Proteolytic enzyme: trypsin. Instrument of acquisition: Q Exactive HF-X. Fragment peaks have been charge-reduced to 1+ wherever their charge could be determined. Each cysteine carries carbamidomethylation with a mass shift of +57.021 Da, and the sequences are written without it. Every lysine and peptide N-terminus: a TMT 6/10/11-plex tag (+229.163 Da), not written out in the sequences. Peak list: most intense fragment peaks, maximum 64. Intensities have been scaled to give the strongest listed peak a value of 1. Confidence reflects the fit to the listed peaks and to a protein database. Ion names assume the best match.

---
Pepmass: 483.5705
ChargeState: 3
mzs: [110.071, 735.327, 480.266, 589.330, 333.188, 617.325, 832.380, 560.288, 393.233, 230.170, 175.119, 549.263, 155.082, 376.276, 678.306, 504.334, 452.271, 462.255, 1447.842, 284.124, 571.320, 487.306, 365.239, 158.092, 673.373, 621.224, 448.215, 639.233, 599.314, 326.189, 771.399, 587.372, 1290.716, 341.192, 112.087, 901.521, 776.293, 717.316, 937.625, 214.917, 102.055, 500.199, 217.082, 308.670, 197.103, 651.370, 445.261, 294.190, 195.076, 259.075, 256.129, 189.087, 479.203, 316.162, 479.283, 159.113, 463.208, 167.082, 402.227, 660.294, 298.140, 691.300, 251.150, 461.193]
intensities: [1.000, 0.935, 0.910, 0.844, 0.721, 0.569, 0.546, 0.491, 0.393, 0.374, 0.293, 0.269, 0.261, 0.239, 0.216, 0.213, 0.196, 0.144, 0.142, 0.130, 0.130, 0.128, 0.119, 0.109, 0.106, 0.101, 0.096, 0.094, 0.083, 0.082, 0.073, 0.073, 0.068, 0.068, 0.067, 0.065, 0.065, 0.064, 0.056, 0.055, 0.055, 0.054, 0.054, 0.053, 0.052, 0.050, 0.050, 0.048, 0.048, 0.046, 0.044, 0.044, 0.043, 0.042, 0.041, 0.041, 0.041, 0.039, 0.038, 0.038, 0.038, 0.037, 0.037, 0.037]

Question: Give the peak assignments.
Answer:
175.12  y1+
333.19  y3+
448.22  y4+
549.26  y5+
678.31  y6+
735.33  y7+
832.38  y8+
393.23  b1+
480.27  b2+
617.33  b3+
771.40  b5+
158.09  y1-NH3+
316.16  y3-NH3+
660.29  y6-H2O+
717.32  y7-H2O+
462.26  b2-H2O+
599.31  b3-H2O+
365.24  a1+
452.27  a2+
589.33  a3+
155.08  PG internal
189.09  TD-CO internal
217.08  TD internal
284.12  PGE internal
500.20  PGETD internal
102.06  E immonium
110.07  H immonium
112.09  R-NH3 immonium
230.17  whole tag

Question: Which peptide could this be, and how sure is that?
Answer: YSHPGETDGTR, probability 99%

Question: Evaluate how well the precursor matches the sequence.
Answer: Theoretical m/z = 483.5704, thus error = +0.1 ppm.